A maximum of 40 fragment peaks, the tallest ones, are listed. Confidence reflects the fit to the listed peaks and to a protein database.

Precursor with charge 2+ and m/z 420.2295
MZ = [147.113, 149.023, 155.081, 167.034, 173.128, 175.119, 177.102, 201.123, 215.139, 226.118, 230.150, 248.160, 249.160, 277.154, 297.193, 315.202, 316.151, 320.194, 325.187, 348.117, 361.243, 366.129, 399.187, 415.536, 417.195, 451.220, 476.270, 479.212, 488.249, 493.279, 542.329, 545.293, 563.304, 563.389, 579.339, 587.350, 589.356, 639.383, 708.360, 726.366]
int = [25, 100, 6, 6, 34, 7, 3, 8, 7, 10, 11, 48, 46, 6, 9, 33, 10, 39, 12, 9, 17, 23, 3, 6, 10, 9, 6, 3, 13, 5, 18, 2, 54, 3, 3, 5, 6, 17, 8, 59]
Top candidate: IYSDITK
Conf.: 99%
Close rivals: none
Mods: none | Elemental formula: C38H62N8O13 | Calculated mass: 838.4436 Da | Cleavages seen: 6 of 6 | Precursor neutral mass: 838.444 Da | Residues the ladder does not order: none
Interpreted peaks: y1 147.113, int(IT) 215.139, y2-H2O 230.150, y2 248.160, a2 249.160, b2 277.154, int(SDI) 316.151, int(YSD-H2O) 348.117, y3 361.243, int(YSD) 366.129, int(SDIT) 417.195, a4 451.220, y4 476.270, b4 479.212, y5-H2O 545.293, y5 563.304, y6-H2O 708.360, y6 726.366

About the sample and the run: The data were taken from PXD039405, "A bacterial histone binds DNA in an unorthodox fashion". Conditions of this sample: organism: Bdellovibrio bacteriovorus; material: cells; extract: whole cell extract; method: Q Exactive, HCD, 120 min gradient. The proteins underwent trypsin digestion. The method of fragmentation was HCD.